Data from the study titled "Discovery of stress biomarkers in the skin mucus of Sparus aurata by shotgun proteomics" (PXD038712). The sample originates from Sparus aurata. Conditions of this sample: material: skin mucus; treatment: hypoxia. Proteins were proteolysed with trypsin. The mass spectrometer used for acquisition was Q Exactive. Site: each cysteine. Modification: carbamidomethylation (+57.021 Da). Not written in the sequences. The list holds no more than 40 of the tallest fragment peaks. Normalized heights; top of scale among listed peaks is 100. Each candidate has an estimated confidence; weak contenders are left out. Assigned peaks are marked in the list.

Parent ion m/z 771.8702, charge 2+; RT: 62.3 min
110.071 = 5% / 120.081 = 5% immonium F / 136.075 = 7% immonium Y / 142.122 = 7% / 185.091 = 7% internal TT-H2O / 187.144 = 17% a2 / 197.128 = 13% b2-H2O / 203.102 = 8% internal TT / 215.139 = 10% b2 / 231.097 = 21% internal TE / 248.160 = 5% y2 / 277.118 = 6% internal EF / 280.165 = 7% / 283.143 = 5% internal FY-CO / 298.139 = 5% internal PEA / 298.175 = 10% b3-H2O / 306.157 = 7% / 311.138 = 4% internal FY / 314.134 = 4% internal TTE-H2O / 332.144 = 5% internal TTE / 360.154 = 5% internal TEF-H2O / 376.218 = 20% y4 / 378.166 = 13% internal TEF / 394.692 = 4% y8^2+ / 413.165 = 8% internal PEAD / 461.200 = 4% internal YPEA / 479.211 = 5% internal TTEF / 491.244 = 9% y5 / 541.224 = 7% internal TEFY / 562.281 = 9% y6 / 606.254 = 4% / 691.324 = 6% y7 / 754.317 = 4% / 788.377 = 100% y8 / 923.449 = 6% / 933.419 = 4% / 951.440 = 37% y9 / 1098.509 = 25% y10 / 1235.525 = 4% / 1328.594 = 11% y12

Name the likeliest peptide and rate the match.
ITTEFYPEADGATK (prob. 99%)

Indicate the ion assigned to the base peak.
The identity of the m/z 788.377 peak is y8: the last 8 residues (PEADGATK), charge 1+.

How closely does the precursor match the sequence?
m/z (calc) = 771.8698; error = +0.6 ppm.

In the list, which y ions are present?
y2, y4, y5, y6, y7, y8, y9, y10 and y12.